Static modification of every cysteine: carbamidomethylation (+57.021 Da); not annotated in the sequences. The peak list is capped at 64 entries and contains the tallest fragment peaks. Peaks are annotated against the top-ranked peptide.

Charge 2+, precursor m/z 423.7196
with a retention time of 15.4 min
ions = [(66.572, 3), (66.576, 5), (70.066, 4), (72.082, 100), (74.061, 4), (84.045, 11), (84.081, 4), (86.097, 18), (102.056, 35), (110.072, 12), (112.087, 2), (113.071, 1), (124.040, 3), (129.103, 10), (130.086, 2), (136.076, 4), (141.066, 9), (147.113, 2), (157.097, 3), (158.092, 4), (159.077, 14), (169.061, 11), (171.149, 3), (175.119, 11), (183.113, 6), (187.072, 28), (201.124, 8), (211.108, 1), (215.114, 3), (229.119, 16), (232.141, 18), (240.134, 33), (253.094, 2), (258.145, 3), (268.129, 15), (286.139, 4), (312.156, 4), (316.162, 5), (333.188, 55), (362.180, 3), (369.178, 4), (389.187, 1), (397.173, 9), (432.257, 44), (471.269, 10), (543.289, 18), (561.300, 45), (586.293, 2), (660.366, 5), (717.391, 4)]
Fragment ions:
V immonium	72.082
T immonium	74.061
E-H2O immonium	84.045
a1	102.056
R-NH3 immonium	112.087
internal-GV-CO	129.103
internal-GV	157.097
y1-NH3	158.092
a2	159.077
b2-H2O	169.061
y1	175.119
internal-VT-H2O	183.113
b2	187.072
internal-VT	201.124
internal-VE-H2O	211.108
y2-NH3	215.114
internal-VE	229.119
y2	232.141
a3	258.145
b3-H2O	268.129
b3	286.139
y3-NH3	316.162
y3	333.188
b4-H2O	397.173
y4	432.257
y5-H2O	543.289
y5	561.300
y6	660.366
y7	717.391
Match: EGVEVTGR (99%)
Molecular formula: C34H59N11O14
Calculated mass: 845.4243 Da
Mass error: +0.4 ppm
Share of listed intensity explained: 79%
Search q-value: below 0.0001
Residues the ladder does not order: none

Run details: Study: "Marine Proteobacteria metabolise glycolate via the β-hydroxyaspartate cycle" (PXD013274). Organism: Paracoccus denitrificans PD1222. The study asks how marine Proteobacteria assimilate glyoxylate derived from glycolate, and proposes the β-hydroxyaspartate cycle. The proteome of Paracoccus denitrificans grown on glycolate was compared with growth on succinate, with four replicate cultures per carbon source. Sample details: strain: PD1222; material: cells; time: mid-exponential phase; extract: SDS lysate, tryptic peptides (SP3). enzyme=trypsin. Data acquired on Q Exactive.